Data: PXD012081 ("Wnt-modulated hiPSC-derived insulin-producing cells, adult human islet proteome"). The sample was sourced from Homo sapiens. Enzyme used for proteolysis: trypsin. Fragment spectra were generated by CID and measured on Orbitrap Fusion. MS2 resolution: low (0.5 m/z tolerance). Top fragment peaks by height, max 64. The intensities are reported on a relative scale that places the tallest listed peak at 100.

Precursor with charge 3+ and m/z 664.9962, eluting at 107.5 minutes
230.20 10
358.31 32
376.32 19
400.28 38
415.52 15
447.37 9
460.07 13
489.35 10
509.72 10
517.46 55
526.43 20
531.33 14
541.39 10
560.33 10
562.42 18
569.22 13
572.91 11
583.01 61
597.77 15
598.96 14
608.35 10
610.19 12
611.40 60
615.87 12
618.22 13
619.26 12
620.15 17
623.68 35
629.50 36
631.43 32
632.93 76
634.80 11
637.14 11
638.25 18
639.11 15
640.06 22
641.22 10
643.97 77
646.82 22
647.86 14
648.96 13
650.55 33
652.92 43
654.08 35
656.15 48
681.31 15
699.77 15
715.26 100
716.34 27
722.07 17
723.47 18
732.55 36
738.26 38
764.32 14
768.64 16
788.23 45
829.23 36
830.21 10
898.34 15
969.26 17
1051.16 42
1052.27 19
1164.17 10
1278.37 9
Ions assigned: y3 = 400.28; y4 = 531.33; y5 = 618.22; y6 = 715.26; y6^2 = 358.31; y7 = 829.23; y7^2 = 415.52; b4 = 738.26; b7^2 = 526.43; b8^2 = 583.01; b9 = 1278.37; b9^2 = 640.06; b7-H2O^2 = 517.46; b12-H2O^2 = 788.23; y6+i = 716.34; y7+i = 830.21
Hits:
1) [TMT6plex]-MYVDPSEINPSMPQR [0.99]
Mods: a TMT 6/10/11-plex tag on the N-terminus | Theoretical neutral mass: 1991.9648 Da | Share of listed intensity explained: 34% | Bonds covered: 7 of 14 | Observed mass: 1991.967 Da | Order not shown by the fragments: M1-D4, P5-E7, P13-R15